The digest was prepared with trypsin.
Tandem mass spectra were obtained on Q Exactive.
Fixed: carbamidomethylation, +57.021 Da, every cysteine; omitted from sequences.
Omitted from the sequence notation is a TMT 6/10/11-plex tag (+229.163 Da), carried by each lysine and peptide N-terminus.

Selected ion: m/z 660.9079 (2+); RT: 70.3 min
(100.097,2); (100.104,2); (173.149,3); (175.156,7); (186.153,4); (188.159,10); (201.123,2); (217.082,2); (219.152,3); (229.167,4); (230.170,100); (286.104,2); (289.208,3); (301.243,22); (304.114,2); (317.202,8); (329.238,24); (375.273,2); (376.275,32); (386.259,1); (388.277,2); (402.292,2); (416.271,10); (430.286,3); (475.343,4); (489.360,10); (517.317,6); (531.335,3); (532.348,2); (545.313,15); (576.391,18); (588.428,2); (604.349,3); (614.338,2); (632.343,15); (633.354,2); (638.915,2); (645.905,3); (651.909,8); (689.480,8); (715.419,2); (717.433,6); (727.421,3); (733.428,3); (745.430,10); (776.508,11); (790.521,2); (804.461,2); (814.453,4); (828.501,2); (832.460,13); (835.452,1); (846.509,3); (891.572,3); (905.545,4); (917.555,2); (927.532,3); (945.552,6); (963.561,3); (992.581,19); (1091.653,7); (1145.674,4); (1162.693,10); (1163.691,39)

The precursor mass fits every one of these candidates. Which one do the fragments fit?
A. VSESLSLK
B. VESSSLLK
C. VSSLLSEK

A, sequence VSESLSLK.

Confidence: firm
Ion assignments: 201.12 is internal-SL, 217.08 is internal-SE, 230.17 is whole tag, 286.10 is internal-SES-H2O, 301.24 is a1, 304.11 is internal-SES, 329.24 is b1, 376.28 is y1, 388.28 is a2, 416.27 is b2, 489.36 is y2, 517.32 is a3, 545.31 is b3, 576.39 is y3, 604.35 is a4, 614.34 is b4-H2O, 632.34 is b4, 651.91 is prec-H2O²⁺, 689.48 is y4, 717.43 is a5, 727.42 is b5-H2O, 745.43 is b5, 776.51 is y5, 804.46 is a6, 814.45 is b6-H2O, 832.46 is b6, 905.55 is y6, 917.56 is a7, 927.53 is b7-H2O, 945.55 is b7, 992.58 is y7
Probably mixed in: SLTTTLVK, charge 2, m/z 660.93; its peaks: 430.29 is b2, 475.34 is y2, 531.34 is b3, 588.43 is y3, 733.43 is b5, 790.52 is y5, 846.51 is b6, 891.57 is y6